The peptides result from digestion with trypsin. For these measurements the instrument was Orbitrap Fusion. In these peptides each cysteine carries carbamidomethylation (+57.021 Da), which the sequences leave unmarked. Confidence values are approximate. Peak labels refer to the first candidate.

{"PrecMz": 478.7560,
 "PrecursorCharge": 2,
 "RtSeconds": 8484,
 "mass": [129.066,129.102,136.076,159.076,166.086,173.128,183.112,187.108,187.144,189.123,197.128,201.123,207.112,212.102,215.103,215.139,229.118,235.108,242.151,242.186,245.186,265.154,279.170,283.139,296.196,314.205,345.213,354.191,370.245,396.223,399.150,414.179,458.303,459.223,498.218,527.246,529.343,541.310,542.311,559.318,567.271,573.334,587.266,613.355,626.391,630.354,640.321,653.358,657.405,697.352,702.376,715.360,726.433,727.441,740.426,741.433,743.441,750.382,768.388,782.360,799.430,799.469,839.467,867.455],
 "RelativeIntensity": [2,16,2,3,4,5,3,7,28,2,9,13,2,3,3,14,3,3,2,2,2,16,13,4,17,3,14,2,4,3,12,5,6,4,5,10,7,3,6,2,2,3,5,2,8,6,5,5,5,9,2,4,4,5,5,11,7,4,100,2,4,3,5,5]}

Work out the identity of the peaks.
189.123 [y2]; 587.266 [y6]; 715.360 [y7]; 129.066 [b2]; 242.151 [b3]; 370.245 [b4]; 653.358 [b7]; 768.388 [b8]; 867.455 [b9]; 697.352 [y7-H2O]; 750.382 [b8-H2O]; 399.150 [internal PGED]; 498.218 [internal PGEDV]

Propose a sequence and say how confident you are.
AGLKPGEDVA (confidence 99%)

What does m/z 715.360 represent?
m/z: 715.360 | Ion: y7 | Description: the last 7 residues (KPGEDVA), charge 1+

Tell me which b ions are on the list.
b2, b3, b4, b7, b8 and b9.